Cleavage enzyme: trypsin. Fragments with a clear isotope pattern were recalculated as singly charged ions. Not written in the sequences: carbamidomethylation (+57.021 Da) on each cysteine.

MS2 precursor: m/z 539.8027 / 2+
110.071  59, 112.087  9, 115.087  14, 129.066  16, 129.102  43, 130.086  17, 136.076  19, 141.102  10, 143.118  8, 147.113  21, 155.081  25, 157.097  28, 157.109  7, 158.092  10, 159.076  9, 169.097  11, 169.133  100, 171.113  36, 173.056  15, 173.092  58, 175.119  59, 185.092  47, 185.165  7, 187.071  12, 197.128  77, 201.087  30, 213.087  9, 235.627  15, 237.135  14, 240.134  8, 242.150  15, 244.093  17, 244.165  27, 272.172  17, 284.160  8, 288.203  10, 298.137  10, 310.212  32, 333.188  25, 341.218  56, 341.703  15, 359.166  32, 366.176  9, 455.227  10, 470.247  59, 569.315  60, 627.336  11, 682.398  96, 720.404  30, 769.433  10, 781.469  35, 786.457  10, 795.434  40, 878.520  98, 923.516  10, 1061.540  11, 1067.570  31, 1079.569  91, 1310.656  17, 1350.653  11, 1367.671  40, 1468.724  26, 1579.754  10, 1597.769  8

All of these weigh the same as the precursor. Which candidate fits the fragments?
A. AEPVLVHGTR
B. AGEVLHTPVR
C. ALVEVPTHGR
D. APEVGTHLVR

A fits best. How many b and y ions match? 10 for A, 2 for B, 2 for C and 6 for D.

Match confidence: 99%
Peaks accounted for: 175.119 is y1; 333.188 is y3; 470.247 is y4; 569.315 is y5; 682.398 is y6; 341.703 is y6 2+; 781.469 is y7; 878.520 is y8; 201.087 is b2; 298.137 is b3; 157.109 is y1-H2O; 158.092 is y1-NH3; 173.092 is a2; 310.212 is internal PVL; 110.071 is immonium H; 112.087 is immonium R-NH3